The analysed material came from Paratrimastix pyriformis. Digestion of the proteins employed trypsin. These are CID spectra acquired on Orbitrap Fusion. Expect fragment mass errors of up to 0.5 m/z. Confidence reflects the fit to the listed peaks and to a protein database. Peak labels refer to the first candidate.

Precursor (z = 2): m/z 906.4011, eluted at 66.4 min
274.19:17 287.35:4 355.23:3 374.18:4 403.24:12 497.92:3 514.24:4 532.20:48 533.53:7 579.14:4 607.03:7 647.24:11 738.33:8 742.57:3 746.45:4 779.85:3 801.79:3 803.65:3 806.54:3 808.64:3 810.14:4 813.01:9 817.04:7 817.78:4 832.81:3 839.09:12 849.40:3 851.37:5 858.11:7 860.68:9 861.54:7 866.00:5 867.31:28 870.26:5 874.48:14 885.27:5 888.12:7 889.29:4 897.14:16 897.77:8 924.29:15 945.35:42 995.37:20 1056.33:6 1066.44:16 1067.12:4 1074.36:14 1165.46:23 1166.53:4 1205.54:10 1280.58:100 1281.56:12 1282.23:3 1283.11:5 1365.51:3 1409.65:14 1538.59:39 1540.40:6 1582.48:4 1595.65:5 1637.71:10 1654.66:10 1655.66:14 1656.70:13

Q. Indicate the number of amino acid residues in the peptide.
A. Number of residues: 14.

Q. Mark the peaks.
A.
  274.19 y2
  403.24 y3
  514.24 y4-H2O
  532.20 y4
  579.14 a3
  647.24 y5
  738.33 b4
  746.45 y6
  849.40 b5-H2O
  867.31 b5
  897.14 precursor-H2O^2+
  924.29 b6
  945.35 y9
  995.37 b7
  1066.44 b8
  1074.36 y10
  1165.46 b9
  1166.53 b9 isotope
  1205.54 y11
  1280.58 b10
  1281.56 b10 isotope
  1365.51 y12
  1409.65 b11
  1538.59 b12
  1637.71 b13

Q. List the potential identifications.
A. (tmt)-GC(cam)C(cam)MEGAAVDEEVR
Confidence in the match: confident

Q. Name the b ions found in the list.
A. b4, b5, b6, b7, b8, b9, b10, b11, b12 and b13.

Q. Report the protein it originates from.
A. Cytochrome b5 domain-containing protein 1 (PAPYR_8714, A0ABQ8UER9), residues 148 to 161.

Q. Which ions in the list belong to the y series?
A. y2, y3, y4, y5, y6, y9, y10, y11 and y12.

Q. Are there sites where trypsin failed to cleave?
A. No missed cleavages.